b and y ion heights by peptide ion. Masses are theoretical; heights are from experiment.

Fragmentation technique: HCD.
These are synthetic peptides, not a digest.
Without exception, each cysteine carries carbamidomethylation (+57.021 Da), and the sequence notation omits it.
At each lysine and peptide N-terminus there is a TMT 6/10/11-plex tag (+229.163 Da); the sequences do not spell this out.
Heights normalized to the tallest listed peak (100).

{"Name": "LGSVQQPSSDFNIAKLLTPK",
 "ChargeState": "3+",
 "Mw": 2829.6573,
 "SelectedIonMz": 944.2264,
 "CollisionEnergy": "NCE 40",
 "masses": [343.254, 376.276, 400.276, 473.328, 487.308, 574.376, 579.405, 586.376, 614.923, 671.465, 687.460, 714.435, 800.544, 802.021, 842.493, 859.534, 946.567, 995.093, 1016.067, 1026.578, 1059.122, 1072.609, 1113.610, 1129.151, 1157.802, 1179.675, 1341.923, 1375.706, 1489.748, 1602.833, 1673.870, 1989.178],
 "heights": [20, 24, 13, 100, 38, 25, 6, 32, 8, 4, 18, 49, 16, 9, 63, 1, 1, 11, 15, 3, 3, 8, 2, 4, 5, 2, 1, 3, 7, 3, 3, 1],
 "label": ["b1", "y1", "b2", "y2", "b3", "y3", "y6++", "b4", "y7++", "y8++", "y4", "b5", "y5", "y10++", "b6", "y11++", "y13++", "y14++", "b15++", "b8", "y15++", "b16++", "b9", "b17++", "y6", "b18++", "y8", "b11", "b12", "b13", "b14", "y14"]}

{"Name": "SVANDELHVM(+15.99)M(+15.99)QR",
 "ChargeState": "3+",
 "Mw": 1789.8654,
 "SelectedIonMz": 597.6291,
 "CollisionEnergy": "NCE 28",
 "masses": [175.119, 303.178, 417.191, 473.733, 487.308, 538.255, 548.285, 601.351, 671.337, 696.317, 716.378, 833.376, 845.420, 958.504],
 "heights": [20, 40, 70, 50, 10, 30, 100, 20, 20, 40, 60, 20, 70, 50],
 "label": ["y1", "y2", "y6++", "y7++", "b3", "y8++", "b8++", "b4", "b10++", "y5", "b5", "y6", "b6", "b7"]}

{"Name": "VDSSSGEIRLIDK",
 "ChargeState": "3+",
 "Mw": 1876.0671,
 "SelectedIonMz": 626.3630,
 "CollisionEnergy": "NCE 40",
 "masses": [329.239, 376.276, 437.290, 444.266, 491.303, 493.832, 531.298, 558.353, 580.809, 604.387, 618.330, 630.380, 637.351, 673.896, 693.893, 705.362, 717.412, 751.407, 762.383, 774.925, 891.426, 1004.510, 1548.843],
 "heights": [27, 100, 6, 49, 54, 77, 14, 1, 21, 47, 14, 5, 7, 4, 5, 18, 45, 47, 37, 22, 89, 11, 5],
 "label": ["b1", "y1", "y5++", "b2", "y2", "y6++", "b3", "y7++", "b9++", "y3", "b4", "y9++", "b10++", "y10++", "b11++", "b5", "y11++", "b12++", "b6", "y12++", "b7", "b8", "y12"]}